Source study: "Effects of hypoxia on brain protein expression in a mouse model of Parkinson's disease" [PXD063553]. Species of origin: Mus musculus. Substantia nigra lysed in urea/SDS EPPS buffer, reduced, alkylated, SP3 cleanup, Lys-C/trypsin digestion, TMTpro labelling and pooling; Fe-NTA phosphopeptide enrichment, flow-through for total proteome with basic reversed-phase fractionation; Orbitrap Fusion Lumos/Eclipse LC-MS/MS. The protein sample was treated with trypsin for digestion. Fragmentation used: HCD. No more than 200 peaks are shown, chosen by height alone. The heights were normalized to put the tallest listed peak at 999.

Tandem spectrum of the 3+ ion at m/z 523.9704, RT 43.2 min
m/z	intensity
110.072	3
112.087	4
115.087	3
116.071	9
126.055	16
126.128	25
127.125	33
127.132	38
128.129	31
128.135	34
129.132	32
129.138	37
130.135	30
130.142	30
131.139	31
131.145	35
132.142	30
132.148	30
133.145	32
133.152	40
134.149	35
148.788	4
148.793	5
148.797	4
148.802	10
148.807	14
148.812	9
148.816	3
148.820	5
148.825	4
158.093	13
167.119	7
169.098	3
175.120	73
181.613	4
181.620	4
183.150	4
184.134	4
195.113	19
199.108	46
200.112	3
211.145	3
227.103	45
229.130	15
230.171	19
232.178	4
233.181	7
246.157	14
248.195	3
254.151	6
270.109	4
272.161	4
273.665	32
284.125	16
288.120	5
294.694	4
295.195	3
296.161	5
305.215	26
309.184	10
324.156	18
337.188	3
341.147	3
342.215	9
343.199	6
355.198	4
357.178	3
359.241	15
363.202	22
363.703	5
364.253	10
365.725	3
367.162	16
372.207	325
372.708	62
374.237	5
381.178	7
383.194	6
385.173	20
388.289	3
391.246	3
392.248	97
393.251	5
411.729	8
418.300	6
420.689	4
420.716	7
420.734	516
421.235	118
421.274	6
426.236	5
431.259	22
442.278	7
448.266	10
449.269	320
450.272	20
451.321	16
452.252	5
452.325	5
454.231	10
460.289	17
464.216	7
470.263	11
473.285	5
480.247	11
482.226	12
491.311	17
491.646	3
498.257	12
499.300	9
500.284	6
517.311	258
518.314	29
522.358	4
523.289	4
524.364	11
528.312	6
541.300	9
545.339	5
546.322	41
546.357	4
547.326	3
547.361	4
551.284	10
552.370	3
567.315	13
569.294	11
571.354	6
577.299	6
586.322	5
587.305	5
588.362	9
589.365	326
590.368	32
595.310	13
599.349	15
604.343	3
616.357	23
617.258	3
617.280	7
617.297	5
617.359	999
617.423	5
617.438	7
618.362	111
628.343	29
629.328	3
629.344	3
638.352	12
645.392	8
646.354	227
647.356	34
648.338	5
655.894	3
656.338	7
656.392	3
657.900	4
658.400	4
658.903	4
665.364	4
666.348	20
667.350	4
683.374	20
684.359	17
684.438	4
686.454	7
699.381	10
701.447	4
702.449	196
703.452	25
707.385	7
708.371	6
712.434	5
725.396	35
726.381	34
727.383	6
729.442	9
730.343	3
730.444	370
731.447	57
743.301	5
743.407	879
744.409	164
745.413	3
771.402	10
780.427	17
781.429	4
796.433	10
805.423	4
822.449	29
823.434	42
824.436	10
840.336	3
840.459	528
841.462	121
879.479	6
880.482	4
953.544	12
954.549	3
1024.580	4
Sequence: [TMTpro]-SGPALPPEGTLAR (confident, 99%)
Formula: C63[13C]7H117N17[15N]2O21
Backbone bonds with an ion: 12 of 12
From protein: Catenin delta-2 (Ctnnd2, O35927)
Residues: 516-528
Labelled peaks:
112.087,R-NH3 immonium
126.128,reporter
127.125,reporter
127.132,reporter
128.129,reporter
128.135,reporter
129.132,reporter
129.138,reporter
130.135,reporter
130.142,reporter
131.139,reporter
131.145,reporter
132.142,reporter
132.148,reporter
133.145,reporter
133.152,reporter
134.149,reporter
158.093,y1-NH3
167.119,int(PP-CO)
169.098,int(PA)
175.120,y1
183.150,int(LP-CO)
195.113,int(PP)
199.108,int(PE-CO)
200.112,int(PE-CO) M+1
211.145,int(LP)
227.103,int(PE)
229.130,y2-NH3
246.157,y2
254.151,int(GTL-H2O)
270.109,int(EGT-H2O)
272.161,int(GTL)
284.125,int(PEG)
288.120,int(EGT)
305.215,tag ion
324.156,int(PPE)
342.215,y3-NH3
343.199,int(GTLA)
359.241,y3
363.202,y7-H2O(2+)
363.703,y7-H2O(2+) M+1
364.253,a1
372.207,y7(2+)
372.708,y7(2+) M+1
381.178,int(PPEG)
385.173,int(PEGT)
392.248,b1
393.251,b1 M+1
411.729,y8-H2O(2+)
420.734,y8(2+)
421.235,y8(2+) M+1
421.274,a2
431.259,b2-H2O
442.278,y4-H2O
449.269,b2
450.272,b2 M+1
460.289,y4
482.226,int(PPEGT)
498.257,int(PEGTL)
499.300,y5-H2O
500.284,y5-NH3
517.311,y5
518.314,y5 M+1
528.312,b3-H2O
546.322,b3
547.326,b3 M+1
569.294,int(PEGTLA)
589.365,a4
590.368,a4 M+1
595.310,int(PPEGTL)
599.349,b4-H2O
617.359,b4
618.362,b4 M+1
628.343,y6-H2O
629.328,y6-NH3
629.344,y6-H2O M+1
646.354,y6
647.356,y6 M+1
702.449,a5
703.452,a5 M+1
712.434,b5-H2O
725.396,y7-H2O
726.381,y7-NH3
727.383,y7-NH3 M+1
730.444,b5
731.447,b5 M+1
743.407,y7
744.409,y7 M+1
745.413,y7 M+2
822.449,y8-H2O
823.434,y8-NH3
824.436,y8-NH3 M+1
840.459,y8
841.462,y8 M+1
953.544,y9
954.549,y9 M+1
1024.580,y10